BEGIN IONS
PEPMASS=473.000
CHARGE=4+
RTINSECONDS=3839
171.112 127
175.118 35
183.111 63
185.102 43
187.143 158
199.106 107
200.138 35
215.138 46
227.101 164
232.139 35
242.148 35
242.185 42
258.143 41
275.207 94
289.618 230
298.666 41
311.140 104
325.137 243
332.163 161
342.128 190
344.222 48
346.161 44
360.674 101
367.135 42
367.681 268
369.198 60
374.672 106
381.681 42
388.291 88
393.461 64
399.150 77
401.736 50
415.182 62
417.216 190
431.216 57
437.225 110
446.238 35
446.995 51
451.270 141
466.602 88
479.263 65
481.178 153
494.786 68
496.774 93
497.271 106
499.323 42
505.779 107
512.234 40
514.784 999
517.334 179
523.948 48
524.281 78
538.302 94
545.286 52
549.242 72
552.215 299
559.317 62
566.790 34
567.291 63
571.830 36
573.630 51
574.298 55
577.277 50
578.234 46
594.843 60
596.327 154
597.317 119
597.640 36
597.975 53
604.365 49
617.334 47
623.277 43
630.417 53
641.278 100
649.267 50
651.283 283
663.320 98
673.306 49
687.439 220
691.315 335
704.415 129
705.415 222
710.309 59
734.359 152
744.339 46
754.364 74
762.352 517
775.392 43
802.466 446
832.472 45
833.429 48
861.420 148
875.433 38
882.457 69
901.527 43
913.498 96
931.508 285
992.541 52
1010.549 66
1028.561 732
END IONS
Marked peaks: b(2) = 171.112, a(3) = 200.138, y(2) = 275.207, internal PED = 342.128, y(6)²⁺ = 344.222, internal GGHD = 367.135, b(9)²⁺ = 374.672, y(3) = 388.291, internal PEDG = 399.150, y(7)²⁺ = 401.736, internal EDGI = 415.182, b(10)²⁺ = 431.216, y(4)-H2O = 499.323, y(9)-H2O²⁺ = 505.779, internal PEDGI = 512.234, y(9)²⁺ = 514.784, y(4) = 517.334, y(17)³⁺ = 573.630, y(5) = 630.417, internal PEDGIE = 641.278, b(8) = 651.283, y(6) = 687.439, y(7) = 802.466, a(10) = 833.429, b(10) = 861.420, y(8)-H2O = 913.498, y(8) = 931.508, y(9)-H2O = 1010.549, y(9) = 1028.561
Leading candidate: VAGGHDGGPLPEDGIEIKK
Certainty: 99%
Lower-ranked matches: -
Mods: none | Calculated mass: 1887.9690 Da | Explained intensity: 42% | Cleavages seen: 11 of 18 | Source protein: Phenylalanine--tRNA ligase beta subunit (pheT, C0D4Q7)

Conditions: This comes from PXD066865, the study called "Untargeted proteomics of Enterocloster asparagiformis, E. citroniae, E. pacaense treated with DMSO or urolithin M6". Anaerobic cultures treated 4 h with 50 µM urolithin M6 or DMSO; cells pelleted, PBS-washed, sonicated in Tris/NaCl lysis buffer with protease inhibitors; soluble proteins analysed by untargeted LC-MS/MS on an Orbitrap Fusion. Experimental condition: material: cell lysate; treatment: vehicle (DMSO); time: 4 h. Proteolytic enzyme: trypsin. Run on Orbitrap Fusion.